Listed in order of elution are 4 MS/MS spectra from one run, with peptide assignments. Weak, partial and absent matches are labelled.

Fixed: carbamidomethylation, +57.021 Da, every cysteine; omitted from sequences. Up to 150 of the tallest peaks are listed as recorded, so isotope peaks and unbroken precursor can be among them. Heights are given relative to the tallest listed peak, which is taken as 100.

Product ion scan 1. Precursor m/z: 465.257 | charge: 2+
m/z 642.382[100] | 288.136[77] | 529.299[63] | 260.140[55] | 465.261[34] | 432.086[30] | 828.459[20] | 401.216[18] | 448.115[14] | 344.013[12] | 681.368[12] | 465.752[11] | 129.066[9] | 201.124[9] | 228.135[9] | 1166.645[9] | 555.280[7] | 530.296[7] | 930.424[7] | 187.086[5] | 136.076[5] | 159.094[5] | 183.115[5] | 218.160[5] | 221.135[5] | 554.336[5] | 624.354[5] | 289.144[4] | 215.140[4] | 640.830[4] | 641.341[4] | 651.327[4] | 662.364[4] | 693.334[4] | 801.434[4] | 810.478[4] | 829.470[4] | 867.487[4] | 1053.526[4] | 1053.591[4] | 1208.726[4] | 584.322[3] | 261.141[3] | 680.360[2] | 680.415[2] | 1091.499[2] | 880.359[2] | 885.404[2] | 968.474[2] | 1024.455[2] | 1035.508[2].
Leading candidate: TWLPEGVK (likely, 80%)
Observed mass: 928.499 Da
Peak identities: 159.094 immonium W, 260.140 a2+, 261.141 a2+ 13C, 288.136 b2+, 401.216 b3+, 465.261 prec++, 529.299 y5+, 642.382 y6+, 828.459 y7+, 829.470 y7+ 13C

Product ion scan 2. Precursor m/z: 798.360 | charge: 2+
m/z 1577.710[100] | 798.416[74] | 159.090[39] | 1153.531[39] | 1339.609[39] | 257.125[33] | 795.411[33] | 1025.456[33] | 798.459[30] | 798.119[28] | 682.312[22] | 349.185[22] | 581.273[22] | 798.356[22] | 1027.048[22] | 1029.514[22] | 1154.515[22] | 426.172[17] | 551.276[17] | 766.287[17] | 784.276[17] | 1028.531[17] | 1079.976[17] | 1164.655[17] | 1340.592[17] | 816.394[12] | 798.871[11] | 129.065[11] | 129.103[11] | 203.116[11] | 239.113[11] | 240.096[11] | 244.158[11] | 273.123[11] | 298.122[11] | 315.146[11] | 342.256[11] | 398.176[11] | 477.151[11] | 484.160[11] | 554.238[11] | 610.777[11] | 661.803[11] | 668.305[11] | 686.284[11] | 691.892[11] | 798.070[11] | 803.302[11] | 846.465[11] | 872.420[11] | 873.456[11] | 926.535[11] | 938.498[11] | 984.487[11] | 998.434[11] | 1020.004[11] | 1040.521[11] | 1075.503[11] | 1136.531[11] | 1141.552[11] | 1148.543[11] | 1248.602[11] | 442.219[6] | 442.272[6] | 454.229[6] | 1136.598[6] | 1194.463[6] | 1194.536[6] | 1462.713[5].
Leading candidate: QQWQDDLTTMSSR (near certain, 99%)
Formula: C65H102N20O25S; Observed mass: 1594.705 Da
Peak identities: 159.090 immonium W, 239.113 b2-H2O+, 240.096 b2-NH3+, 257.125 b2+, 349.185 y3+, 426.172 b3-NH3+, 554.238 b4-NH3+, 581.273 y5+, 661.803 y11-NH3++, 682.312 y6+, 686.284 b5+, 784.276 b6-NH3+, 795.411 y7+, 998.434 b8-NH3+, 1025.456 y9+, 1153.531 y10+, 1339.609 y11+

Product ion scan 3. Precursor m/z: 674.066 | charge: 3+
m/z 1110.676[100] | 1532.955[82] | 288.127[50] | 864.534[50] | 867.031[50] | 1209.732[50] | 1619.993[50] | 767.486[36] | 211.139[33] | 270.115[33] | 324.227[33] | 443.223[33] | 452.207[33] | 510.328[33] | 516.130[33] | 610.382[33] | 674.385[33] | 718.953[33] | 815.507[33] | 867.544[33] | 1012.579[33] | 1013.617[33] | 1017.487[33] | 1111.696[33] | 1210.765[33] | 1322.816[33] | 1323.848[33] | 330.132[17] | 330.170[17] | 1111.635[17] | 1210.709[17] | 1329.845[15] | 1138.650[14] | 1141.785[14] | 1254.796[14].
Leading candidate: ASELSPILVVFPHLLSIGK (very likely, 90%)
Formula: C96H158N22O25; Observed mass: 2019.176 Da
Peak identities: 324.227 internal PIL, 767.486 y7+, 864.534 y8+, 867.031 y16++, 1110.676 y10+, 1138.650 b11-H2O+, 1209.732 y11+, 1322.816 y12+, 1532.955 y14+, 1619.993 y15+

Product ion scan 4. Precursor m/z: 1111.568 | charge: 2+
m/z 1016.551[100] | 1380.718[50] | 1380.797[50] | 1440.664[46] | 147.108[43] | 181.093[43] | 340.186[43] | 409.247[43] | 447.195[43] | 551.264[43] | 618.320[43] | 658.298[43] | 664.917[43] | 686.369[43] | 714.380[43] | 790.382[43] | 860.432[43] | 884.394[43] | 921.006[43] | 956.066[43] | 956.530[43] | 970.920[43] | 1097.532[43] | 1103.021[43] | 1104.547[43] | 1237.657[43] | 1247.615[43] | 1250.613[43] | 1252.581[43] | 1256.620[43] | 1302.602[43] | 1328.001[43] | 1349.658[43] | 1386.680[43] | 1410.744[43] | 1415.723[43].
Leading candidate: FNLPLEQLYQSVCWPLSK (toss-up, 60%)
Observed mass: 2221.121 Da
Peak identities: 714.380 b6+, 790.382 y6+, 1104.547 y9+, 1380.718 y11+, 1415.723 b12-NH3+

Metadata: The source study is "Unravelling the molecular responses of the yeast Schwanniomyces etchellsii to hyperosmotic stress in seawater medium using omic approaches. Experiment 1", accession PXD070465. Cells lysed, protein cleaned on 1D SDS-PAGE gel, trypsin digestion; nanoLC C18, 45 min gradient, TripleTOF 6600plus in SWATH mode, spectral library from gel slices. Sample conditions: organism: Schwanniomyces etchellsii; strain: CECT 11406; material: yeast cells. Digestion: trypsin. Analysis was carried out on TripleTOF 6600+.